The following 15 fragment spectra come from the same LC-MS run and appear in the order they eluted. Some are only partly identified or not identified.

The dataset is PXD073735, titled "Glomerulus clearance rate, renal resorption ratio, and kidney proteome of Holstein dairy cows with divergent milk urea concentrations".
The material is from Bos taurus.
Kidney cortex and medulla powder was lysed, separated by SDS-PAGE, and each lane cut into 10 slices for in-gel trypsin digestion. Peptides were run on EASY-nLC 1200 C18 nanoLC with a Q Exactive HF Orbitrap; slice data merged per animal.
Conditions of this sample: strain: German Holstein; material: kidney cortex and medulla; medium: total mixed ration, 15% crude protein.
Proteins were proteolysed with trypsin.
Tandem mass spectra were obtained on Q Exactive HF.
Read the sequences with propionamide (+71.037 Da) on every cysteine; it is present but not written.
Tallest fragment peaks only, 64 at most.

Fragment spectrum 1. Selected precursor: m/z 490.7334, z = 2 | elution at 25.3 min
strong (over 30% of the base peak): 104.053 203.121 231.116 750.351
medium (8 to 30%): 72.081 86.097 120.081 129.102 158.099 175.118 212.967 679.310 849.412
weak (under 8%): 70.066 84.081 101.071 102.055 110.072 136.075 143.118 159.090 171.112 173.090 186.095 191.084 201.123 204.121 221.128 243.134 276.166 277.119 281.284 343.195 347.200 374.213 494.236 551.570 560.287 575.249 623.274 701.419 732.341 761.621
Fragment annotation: y1 = 175.118 | y3 = 374.213 | y5 = 679.310 | y6 = 750.351 | y7 = 849.412 | b2 = 231.116 | y6-H2O = 732.341 | a2 = 203.121 | VA-CO internal = 143.118 | VA internal = 171.112 | immonium V = 72.081 | immonium Q = 101.071 | immonium M = 104.053 | immonium W = 159.090
Call: MVASW[Dioxidation]AQR
ID confidence: 80%
Runners-up: another sequence or form (20%)

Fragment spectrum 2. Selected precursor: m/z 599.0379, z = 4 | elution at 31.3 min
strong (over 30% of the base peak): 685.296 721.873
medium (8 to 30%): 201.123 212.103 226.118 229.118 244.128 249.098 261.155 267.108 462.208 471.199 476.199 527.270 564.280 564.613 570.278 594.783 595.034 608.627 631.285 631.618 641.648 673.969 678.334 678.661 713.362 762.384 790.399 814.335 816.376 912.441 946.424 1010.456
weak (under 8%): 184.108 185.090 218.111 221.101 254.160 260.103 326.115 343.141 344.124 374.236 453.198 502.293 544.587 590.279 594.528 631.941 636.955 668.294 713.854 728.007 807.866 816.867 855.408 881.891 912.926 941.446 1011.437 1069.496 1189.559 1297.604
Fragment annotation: y2 = 261.155 | y3 = 374.236 | y4 = 502.293 | y6 = 762.384 | y12^2 = 721.873 | y13^2 = 790.399 | y13^3 = 527.270 | y15^2 = 912.441 | y15^3 = 608.627 | y16^3 = 641.648 | y18^3 = 728.007 | b2 = 212.103 | b3 = 343.141 | b4 = 471.199 | b5 = 570.278 | b6 = 685.296 | b7 = 814.335 | b8^2 = 476.199 | b14^2 = 816.376 | b14^3 = 544.587 | b15^2 = 881.891 | b16^2 = 946.424 | b16^3 = 631.285 | b17^2 = 1010.456 | b17^3 = 673.969 | y2-NH3 = 244.128 | y12-NH3^2 = 713.362 | b3-NH3 = 326.115 | b4-H2O = 453.198 | b14-NH3^2 = 807.866 | a2 = 184.108 | p-H2O^4 = 594.528 | p-NH3^4 = 594.783 | PQ internal = 226.118 | EH-H2O internal = 249.098 | PR internal = 254.160 | MQ internal = 260.103 | EH internal = 267.108 | p-NH3^4 isotope = 595.034 | b16^3 isotope = 631.618
Call: QT[Dehydrated]MQVDEHPRPQTTMEQLNK
ID confidence: 65%
Runners-up: QTMQVD[Dehydrated]EHPRPQTTMEQLNK (15%); QTMQVDE[Dehydrated]HPRPQTTMEQLNK (5%); another sequence or form (15%)

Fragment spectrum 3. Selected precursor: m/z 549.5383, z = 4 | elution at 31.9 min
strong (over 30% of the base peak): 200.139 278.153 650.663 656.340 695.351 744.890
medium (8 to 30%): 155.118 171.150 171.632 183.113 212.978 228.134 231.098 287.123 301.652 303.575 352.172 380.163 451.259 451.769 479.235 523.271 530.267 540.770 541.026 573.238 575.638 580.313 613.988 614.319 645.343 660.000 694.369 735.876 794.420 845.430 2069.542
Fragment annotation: y2 = 278.153 | y9^2 = 580.313 | y11^2 = 695.351 | y12^2 = 744.890 | y13^2 = 794.420 | y14^3 = 575.638 | y17^3 = 656.340 | b2 = 228.134 | y12-H2O^2 = 735.876 | a2 = 200.139 | TE internal = 231.098
Call: NLGANHVVTEEELRKPEMK with an M+1 precursor
ID confidence: 90%
PTMs: none; Matched intensity: 53%; Bonds covered: 7 of 18; Stretches of unproven order: N1-L2, G3-N5, T9-E10, E11-E17, M18-K19

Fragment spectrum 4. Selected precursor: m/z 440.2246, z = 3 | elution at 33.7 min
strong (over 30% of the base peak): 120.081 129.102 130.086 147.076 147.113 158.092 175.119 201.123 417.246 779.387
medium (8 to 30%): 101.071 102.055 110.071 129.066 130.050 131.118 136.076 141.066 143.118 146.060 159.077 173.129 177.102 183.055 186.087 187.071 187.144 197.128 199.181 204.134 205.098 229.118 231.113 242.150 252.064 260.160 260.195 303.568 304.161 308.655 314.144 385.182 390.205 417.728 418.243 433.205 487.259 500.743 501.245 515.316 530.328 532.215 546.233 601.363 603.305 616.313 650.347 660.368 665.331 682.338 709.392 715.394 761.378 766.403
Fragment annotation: y1 = 175.119 | y2 = 304.161 | y3 = 417.246 | y4 = 530.328 | y5 = 601.363 | b2 = 186.087 | b3 = 314.144 | b4 = 385.182 | b5 = 532.215 | a2 = 158.092 | immonium Q = 101.071 | immonium E = 102.055
Call: NAQAM[Oxidation]ANALLER with an M+1 precursor
ID confidence: 99%
PTMs: oxidation on M5; Matched intensity: 29%; Bonds covered: 9 of 11; Stretches of unproven order: N1-A2, A6-N7

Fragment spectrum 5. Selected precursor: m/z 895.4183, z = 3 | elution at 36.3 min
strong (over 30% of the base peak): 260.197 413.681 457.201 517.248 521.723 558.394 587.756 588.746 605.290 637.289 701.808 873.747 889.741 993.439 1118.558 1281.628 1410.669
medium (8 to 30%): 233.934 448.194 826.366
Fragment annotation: y2 = 260.197 | y5 = 558.394 | y10 = 1118.558 | y11 = 1281.628 | y12 = 1410.669 | b4 = 517.248 | b7 = 826.366 | b7^2 = 413.681 | b8^2 = 457.201 | b10^2 = 587.756 | b11^2 = 637.289 | b12^2 = 701.808 | b8-H2O^2 = 448.194 | b9-H2O^2 = 521.723 | p-CH4SO^3 = 873.747
Call: RM[Oxidation]VNN[Deamidated]GHSFNVEYDDSQDKAVLK with an M+1 precursor
ID confidence: 85%
Runners-up: another sequence or form (15%)
PTMs: oxidation on M2 and deamidation on N5; Matched intensity: 81%; Bonds covered: 9 of 22; Stretches of unproven order: R1-N4, N5-H7, F9-N10, D14-D18, K19-V21, L22-K23

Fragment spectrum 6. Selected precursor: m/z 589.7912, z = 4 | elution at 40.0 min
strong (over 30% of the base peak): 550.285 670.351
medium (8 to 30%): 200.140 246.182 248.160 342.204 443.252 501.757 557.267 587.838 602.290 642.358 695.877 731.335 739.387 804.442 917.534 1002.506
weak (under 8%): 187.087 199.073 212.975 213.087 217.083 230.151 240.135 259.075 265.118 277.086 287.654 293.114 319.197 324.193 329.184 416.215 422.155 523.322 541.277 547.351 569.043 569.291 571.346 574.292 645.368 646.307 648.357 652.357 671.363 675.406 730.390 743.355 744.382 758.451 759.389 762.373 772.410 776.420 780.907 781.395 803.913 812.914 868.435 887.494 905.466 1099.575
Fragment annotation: y2 = 246.182 | y5 = 547.351 | y6 = 675.406 | y7 = 804.442 | y8 = 917.534 | y9^2 = 523.322 | y10^2 = 587.838 | y11^2 = 652.357 | y12^2 = 695.877 | y13^2 = 739.387 | y14^2 = 812.914 | b2 = 200.140 | b3 = 329.184 | b4 = 416.215 | b5 = 602.290 | b6 = 731.335 | y13-H2O^2 = 730.390 | y14-CH4SO^2 = 780.907 | y14-H2O^2 = 803.913 | y15-H2O^2 = 868.435
Call: AKESWEM[Oxidation]SSEEKLEQSTIVK with an M+1 precursor
ID confidence: 99%
PTMs: oxidation on M7; Matched intensity: 28%; Bonds covered: 15 of 19; Stretches of unproven order: A1-K2, S16-I18, V19-K20

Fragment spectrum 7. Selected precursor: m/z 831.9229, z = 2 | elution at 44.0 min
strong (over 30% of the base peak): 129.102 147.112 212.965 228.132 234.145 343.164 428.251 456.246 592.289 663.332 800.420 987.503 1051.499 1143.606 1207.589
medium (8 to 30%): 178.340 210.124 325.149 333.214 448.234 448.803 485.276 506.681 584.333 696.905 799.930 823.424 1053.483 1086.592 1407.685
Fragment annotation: y1 = 147.112 | y2 = 234.145 | y3 = 333.214 | y4 = 448.234 | y6 = 592.289 | y7 = 663.332 | y11 = 1051.499 | y13 = 1207.589 | b2 = 228.132 | b3 = 343.164 | b4 = 456.246 | y11-CH4SO = 987.503 | b2-H2O = 210.124 | b3-H2O = 325.149 | a1 = 129.102 | a4 = 428.251 | p-NH3^2 = 823.424
Call: [Formyl]-KADIGVAM[Oxidation]GIAGSDVSK
ID confidence: 80%
Runners-up: another sequence or form (20%)

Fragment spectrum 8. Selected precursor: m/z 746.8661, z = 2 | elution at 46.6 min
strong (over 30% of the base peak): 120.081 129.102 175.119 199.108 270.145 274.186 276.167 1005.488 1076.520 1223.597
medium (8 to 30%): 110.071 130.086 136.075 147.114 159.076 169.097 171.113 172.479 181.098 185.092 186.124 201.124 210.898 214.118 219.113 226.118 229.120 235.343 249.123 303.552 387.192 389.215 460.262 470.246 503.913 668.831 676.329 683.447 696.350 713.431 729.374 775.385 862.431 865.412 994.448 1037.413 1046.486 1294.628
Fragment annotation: y1 = 175.119 | y2 = 274.186 | y3 = 389.215 | y6 = 676.329 | y7 = 775.385 | y8 = 862.431 | y9 = 1005.488 | y10 = 1076.520 | y11 = 1223.597 | y12 = 1294.628 | y13^2 = 696.350 | b2 = 199.108 | b3 = 270.145 | b2-H2O = 181.098 | b5-H2O = 470.246 | a2 = 171.113 | PA internal = 169.097 | VT internal = 201.124 | AF internal = 219.113 | immonium F = 120.081
Call: TPAFAE[Methyl]SVTEGDVR
ID confidence: 90%
PTMs: methylation on E6; Mass error: -1.9 ppm; Matched intensity: 50%; Bonds covered: 11 of 13; Stretches of unproven order: T9-G11

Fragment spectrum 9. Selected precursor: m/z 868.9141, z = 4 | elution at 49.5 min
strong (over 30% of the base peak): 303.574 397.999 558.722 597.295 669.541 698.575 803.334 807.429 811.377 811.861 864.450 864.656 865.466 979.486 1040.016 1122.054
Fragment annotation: y5 = 597.295 | y7 = 807.429 | y8 = 864.450 | y9 = 979.486 | y19^2 = 1040.016
Call: MVNNGHSFNVEYDDSQDKAVLKDGPLTGTYR with an M+2 precursor
ID confidence: 50%
Runners-up: MVNN[Deamidated]GHSFNVEYDDSQDKAVLKDGPLTGTYR with an M+1 precursor (5%); another sequence or form (45%)

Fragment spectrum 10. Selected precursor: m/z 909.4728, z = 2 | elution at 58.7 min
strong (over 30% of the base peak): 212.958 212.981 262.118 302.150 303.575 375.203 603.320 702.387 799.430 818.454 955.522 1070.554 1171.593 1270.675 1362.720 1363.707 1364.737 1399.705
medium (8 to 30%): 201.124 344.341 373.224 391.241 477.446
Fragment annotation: y5 = 603.320 | y6 = 702.387 | y7 = 799.430 | y8 = 955.522 | y9 = 1070.554 | y10 = 1171.593 | y11 = 1270.675 | y12 = 1399.705 | b3-H2O = 302.150 | TV internal = 201.124
Call: FATVEVTDK[Formyl]PVDEALR
ID confidence: 90%
PTMs: formylation on K9; Mass error: +5.7 ppm; Matched intensity: 55%; Bonds covered: 8 of 15; Stretches of unproven order: F1-V4, D12-R16

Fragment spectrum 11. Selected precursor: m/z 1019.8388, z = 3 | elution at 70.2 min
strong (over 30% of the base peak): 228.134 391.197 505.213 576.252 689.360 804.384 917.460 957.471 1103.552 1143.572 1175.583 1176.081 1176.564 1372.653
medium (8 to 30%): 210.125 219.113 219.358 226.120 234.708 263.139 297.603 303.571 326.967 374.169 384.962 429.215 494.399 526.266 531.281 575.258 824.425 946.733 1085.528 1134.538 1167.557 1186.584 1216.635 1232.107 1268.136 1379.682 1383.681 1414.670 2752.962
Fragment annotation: y5 = 531.281 | y7 = 689.360 | y8 = 804.384 | y9 = 917.460 | y10 = 1103.552 | y11 = 1216.635 | y12 = 1379.682 | y21^2 = 1175.583 | y22^2 = 1232.107 | y25^2 = 1414.670 | b2 = 228.134 | b3 = 391.197 | y21-CH4SO^2 = 1143.572 | b2-H2O = 210.125 | b3-NH3 = 374.169 | b4-NH3 = 505.213 | b5-H2O = 575.258 | b5-NH3 = 576.252 | b10-H2O = 1085.528 | PQ internal = 226.120 | VY internal = 263.139 | y21^2 isotope = 1176.081
Call: QVYMALPQGDKVQAM[Oxidation]YIWIDGTGEGLR with an M+2 precursor
ID confidence: 85%
Runners-up: another sequence or form (15%)
PTMs: oxidation on M15; Matched intensity: 63%; Bonds covered: 11 of 26; Stretches of unproven order: Q1-V2, M4-A5, P7-M15, G21-T22, G23-R27

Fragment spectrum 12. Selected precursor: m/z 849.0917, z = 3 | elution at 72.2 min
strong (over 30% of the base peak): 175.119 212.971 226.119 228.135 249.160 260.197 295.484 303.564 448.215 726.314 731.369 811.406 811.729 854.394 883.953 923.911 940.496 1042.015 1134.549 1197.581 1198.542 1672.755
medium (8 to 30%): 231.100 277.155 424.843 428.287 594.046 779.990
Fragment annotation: y1 = 175.119 | y4 = 448.215 | y6 = 726.314 | y7 = 854.394 | y10 = 1197.581 | y15^2 = 883.953 | y16^2 = 940.496 | y19^2 = 1134.549 | b2 = 277.155 | a2 = 249.160 | NI internal = 228.135 | ET internal = 231.100
Call: IYWSDLKDNIVETIKYDGTDR with an M+1 precursor
ID confidence: 90%
PTMs: none; Matched intensity: 45%; Bonds covered: 8 of 20; Stretches of unproven order: I1-Y2, W3-D5, K7-V11, E12-I14, Y16-D17, G18-D20

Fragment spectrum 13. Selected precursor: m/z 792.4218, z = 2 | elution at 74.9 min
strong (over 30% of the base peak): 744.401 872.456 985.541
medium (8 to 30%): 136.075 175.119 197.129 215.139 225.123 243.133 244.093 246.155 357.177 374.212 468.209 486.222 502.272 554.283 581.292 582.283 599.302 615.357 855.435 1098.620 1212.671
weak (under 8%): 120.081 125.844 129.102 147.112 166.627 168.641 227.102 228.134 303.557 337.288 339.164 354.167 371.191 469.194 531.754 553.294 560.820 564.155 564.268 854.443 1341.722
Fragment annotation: y1 = 175.119 | y2 = 246.155 | y3 = 374.212 | y4 = 502.272 | y5 = 615.357 | y6 = 744.401 | y7 = 872.456 | y8 = 985.541 | y9 = 1098.620 | y10 = 1212.671 | y11 = 1341.722 | b2 = 243.133 | b4 = 486.222 | b5 = 599.302 | y7-H2O = 854.443 | y7-NH3 = 855.435 | b2-H2O = 225.123 | b3-H2O = 354.167 | b4-H2O = 468.209 | b4-NH3 = 469.194 | b5-H2O = 581.292 | b5-NH3 = 582.283 | a2 = 215.139 | NL internal = 228.134 | Q[Deamidated]N internal = 244.093 | LQ[Deamidated]N internal = 357.177 | IQE internal = 371.191
Call: ELQ[Deamidated]NLIQELQQAR
ID confidence: 95%
PTMs: deamidation on Q3; Mass error: -1.5 ppm; Matched intensity: 83%; Bonds covered: 11 of 12; Stretches of unproven order: E1-L2

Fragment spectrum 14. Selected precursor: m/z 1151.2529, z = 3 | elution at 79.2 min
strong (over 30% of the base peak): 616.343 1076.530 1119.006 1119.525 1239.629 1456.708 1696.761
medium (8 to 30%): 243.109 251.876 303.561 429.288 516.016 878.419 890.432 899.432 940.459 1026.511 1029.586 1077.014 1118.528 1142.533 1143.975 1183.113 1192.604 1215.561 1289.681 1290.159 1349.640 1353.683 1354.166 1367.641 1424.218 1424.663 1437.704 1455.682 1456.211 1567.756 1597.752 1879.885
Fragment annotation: y5 = 616.343 | y9 = 1029.586 | y12 = 1437.704 | y16 = 1879.885 | y16^2 = 940.459 | y22^2 = 1239.629 | y24^2 = 1353.683 | y11-NH3 = 1349.640 | y28-H2O^2 = 1567.756
Call: LAINQGM[Oxidation]EVDLVTGLAIEEACYAQTIPTKDR with an M+2 precursor
ID confidence: 55%
Runners-up: another sequence or form (45%)

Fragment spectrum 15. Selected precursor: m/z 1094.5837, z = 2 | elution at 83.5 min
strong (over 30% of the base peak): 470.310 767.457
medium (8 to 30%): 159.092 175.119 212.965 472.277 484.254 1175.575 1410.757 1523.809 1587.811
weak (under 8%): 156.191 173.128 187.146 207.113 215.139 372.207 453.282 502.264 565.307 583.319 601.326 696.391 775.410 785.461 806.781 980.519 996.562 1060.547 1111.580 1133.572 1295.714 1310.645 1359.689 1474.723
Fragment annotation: y1 = 175.119 | y4 = 470.310 | y6 = 785.461 | y8 = 1060.547 | y9 = 1175.575 | y11 = 1359.689 | y12 = 1474.723 | y13 = 1587.811 | b2 = 215.139 | b4 = 502.264 | b5 = 601.326 | y4-NH3 = 453.282 | y9-CH4SO = 1111.580 | y13-CH4SO = 1523.809 | b4-H2O = 484.254 | b5-H2O = 583.319 | b6-H2O = 696.391 | a2 = 187.146 | immonium W = 159.092
Call: TLWTVLDAIDQM[Oxidation]W[Oxidation]LPVVR
ID confidence: 40%
Runners-up: another sequence or form (60%)